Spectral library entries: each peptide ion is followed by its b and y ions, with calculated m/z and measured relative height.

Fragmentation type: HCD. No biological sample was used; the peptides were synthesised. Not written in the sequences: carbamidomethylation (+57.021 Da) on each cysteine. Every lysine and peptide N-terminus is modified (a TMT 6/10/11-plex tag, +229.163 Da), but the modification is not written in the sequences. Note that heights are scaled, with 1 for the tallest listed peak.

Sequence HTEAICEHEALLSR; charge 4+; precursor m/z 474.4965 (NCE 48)
-----
367.229: 1.00 b1
559.356: 0.55 y5
175.119: 0.54 y1
184.118: 0.53 b1²⁺
688.399: 0.39 y6
668.357: 0.34 b4
597.319: 0.30 b3
334.682: 0.25 b4²⁺
234.642: 0.21 b2²⁺
262.151: 0.21 y2
299.163: 0.21 b3²⁺
468.277: 0.21 b2
488.319: 0.21 y4
375.235: 0.19 y3
825.458: 0.15 y7
781.441: 0.07 b5
413.233: 0.06 y7²⁺
1114.531: 0.05 y9
954.500: 0.04 y8
1070.514: 0.02 b7
-----

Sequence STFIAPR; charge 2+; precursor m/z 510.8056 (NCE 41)
-----
565.318: 1.00 b3
678.402: 0.52 b4
175.119: 0.40 y1
418.250: 0.33 b2
749.440: 0.24 b5
272.172: 0.23 y2
317.202: 0.15 b1
343.209: 0.11 y3
603.361: 0.09 y5
704.409: 0.09 y6
456.293: 0.08 y4
-----

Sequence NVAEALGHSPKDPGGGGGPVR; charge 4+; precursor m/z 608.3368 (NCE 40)
-----
753.400: 1.00 y9
643.361: 0.47 b4
714.398: 0.42 b5
661.873: 0.34 y12²⁺
884.504: 0.29 b7
705.389: 0.22 y13²⁺
175.119: 0.21 y1
514.319: 0.18 b3
443.282: 0.17 b2
827.482: 0.15 b6
344.213: 0.09 b1
802.429: 0.08 y15²⁺
599.326: 0.07 y7
656.347: 0.07 y8
377.204: 0.05 y9²⁺
554.801: 0.05 b9²⁺
696.378: 0.05 y20³⁺
559.982: 0.04 b12³⁺
511.285: 0.03 b8²⁺
613.346: 0.03 y11²⁺
687.369: 0.03 b18³⁺
773.918: 0.03 y14²⁺
868.427: 0.03 y10
542.305: 0.02 y6
630.348: 0.02 b15³⁺
663.355: 0.02 y19³⁺
839.470: 0.02 b12²⁺
858.971: 0.02 y16²⁺
274.187: 0.01 y2
485.283: 0.01 y5
516.281: 0.01 y14³⁺
-----

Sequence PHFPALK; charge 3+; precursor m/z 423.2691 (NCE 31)
-----
464.282: 1.00 b2
489.360: 0.61 y2
657.450: 0.56 y4
560.397: 0.51 y3
329.228: 0.40 y4²⁺
611.350: 0.40 b3
376.276: 0.38 y1
232.645: 0.24 b2²⁺
306.179: 0.17 b3²⁺
390.224: 0.08 b5²⁺
354.705: 0.05 b4²⁺
327.223: 0.02 b1
402.763: 0.02 y5²⁺
779.440: 0.02 b5
-----

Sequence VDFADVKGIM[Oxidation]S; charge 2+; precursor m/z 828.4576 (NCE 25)
-----
777.398: 1.00 b5
444.266: 0.97 b2
775.936: 0.84 b10²⁺
702.419: 0.82 b9²⁺
879.517: 0.68 y6
617.366: 0.47 b7²⁺
329.239: 0.36 b1
1212.650: 0.25 y9
780.449: 0.15 y5
662.371: 0.13 b4
876.466: 0.13 b6
591.334: 0.12 b3
645.877: 0.10 b8²⁺
1327.677: 0.08 y10
994.544: 0.07 y7
1065.581: 0.07 y8
253.085: 0.03 y2
-----

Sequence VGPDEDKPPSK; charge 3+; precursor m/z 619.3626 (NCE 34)
-----
507.839: 1.00 y5²⁺
600.337: 0.40 b7²⁺
629.874: 0.35 y7²⁺
842.409: 0.33 b6
657.413: 0.30 y4
598.340: 0.24 b4
764.425: 0.24 y10²⁺
329.239: 0.16 b1
560.361: 0.08 y3
565.353: 0.08 y6²⁺
386.260: 0.07 b2
735.914: 0.06 y9²⁺
648.864: 0.05 b8²⁺
376.276: 0.04 y1
329.210: 0.03 y4²⁺
727.382: 0.03 b5
463.308: 0.01 y2
740.906: 0.01 b10²⁺
-----

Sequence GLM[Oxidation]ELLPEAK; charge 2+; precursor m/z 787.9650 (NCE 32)
-----
673.408: 1.00 y4
447.313: 0.28 y2
902.522: 0.24 b6
786.492: 0.21 y5
376.276: 0.18 y1
789.438: 0.18 b5
400.276: 0.16 b2
676.354: 0.11 b4
287.192: 0.10 b1
899.576: 0.09 y6
1028.619: 0.05 y7
547.311: 0.04 b3
576.355: 0.03 y3
1128.617: 0.03 b8
1199.654: 0.02 b9
1175.654: 0.01 y8
-----